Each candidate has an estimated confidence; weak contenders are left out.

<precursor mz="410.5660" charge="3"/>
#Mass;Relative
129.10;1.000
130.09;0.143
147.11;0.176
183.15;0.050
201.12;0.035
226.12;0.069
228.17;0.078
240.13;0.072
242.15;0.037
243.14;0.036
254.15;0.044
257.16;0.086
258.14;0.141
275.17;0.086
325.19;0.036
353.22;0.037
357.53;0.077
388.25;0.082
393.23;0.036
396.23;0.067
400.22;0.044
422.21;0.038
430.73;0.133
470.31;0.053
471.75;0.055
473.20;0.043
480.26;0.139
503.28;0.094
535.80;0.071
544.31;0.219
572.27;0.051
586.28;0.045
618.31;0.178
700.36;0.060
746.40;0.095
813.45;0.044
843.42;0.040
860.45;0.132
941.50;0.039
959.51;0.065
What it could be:
- (carb)-VKVNKDDIQK | almost certain
Molecular formula: C52H92N16O18 | Monoisotopic mass: 1228.6776 Da | Intensity explained: 83% | Cleavages seen: 9 of 9 | Protein: Myosin-9 (MYH9, P35579) | Observed mass: 1228.676 Da | Order not fixed by the main ion series: none
Explained peaks:
y1-H2O: 129.10
y1-NH3: 130.09
y1: 147.11
KV internal: 228.17
IQ internal: 242.15
NK internal: 243.14
b2-NH3: 254.15
y2-H2O: 257.16
y2-NH3: 258.14
y2: 275.17
b3-NH3: 353.22
y3: 388.25
y7-NH3²⁺: 422.21
y7²⁺: 430.73
KVNK internal: 470.31
y8-NH3²⁺: 471.75
NKDD internal: 473.20
y8²⁺: 480.26
y4: 503.28
y9-NH3²⁺: 535.80
y9²⁺: 544.31
y5: 618.31
y6: 746.40
y7-NH3: 843.42
y7: 860.45
y8-H2O: 941.50
y8: 959.51

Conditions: Organism: Homo sapiens. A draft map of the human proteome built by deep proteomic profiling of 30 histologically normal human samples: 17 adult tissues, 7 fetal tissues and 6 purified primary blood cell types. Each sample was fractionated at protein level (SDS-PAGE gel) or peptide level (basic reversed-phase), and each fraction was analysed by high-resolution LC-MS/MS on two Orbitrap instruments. Conditions of this sample: clinical group: histologically normal; time: fetal; material: testis; extract: basic reversed-phase peptide fractionation; method: basic reversed-phase fractionation, LTQ Orbitrap Elite; fraction: 07. Proteolytic enzyme: trypsin. Fragmentation method: HCD.